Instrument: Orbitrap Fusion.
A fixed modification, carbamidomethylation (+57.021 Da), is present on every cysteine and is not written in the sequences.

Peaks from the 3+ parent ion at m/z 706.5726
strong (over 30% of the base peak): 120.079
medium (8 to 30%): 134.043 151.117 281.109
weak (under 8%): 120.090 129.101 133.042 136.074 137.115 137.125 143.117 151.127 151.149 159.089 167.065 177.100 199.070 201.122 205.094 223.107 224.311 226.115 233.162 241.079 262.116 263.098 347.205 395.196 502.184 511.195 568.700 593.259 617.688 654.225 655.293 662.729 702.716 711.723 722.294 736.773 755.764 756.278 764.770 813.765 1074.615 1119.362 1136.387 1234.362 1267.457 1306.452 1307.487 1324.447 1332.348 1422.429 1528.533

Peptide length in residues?
It has 17 residues.

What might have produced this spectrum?
K[Label:13C(6)15N(2)]EES[Phospho]EES[Phospho]DDDMGFGLFD [0.99]

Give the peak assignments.
y1 (134.043), y2 (281.109), b3 (395.196), b10 (1332.348), y2-18 (263.098), b5-98 (593.259), b6-98 (722.294), b10-98 (1234.362), b10-98^2 (617.688), b12-98 (1422.429), b12-98^2 (711.723), b14-98^2 (813.765), int GF-28 (177.100), int GF (205.094), int GFG (262.116), F immonium (120.079)

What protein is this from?
Large ribosomal subunit protein P2 (RPLP2, P05387), residues 99 to 115; the same sequence is also encoded elsewhere (other genes: 1).

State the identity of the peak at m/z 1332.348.
Assignment for m/z 1332.348: b10, i.e. the first 10 residues (KEESEESDDD), charge 1+.

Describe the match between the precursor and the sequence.
By calculation the m/z is 706.5736, which means an error of -1.4 ppm.

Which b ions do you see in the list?
b3 and b10.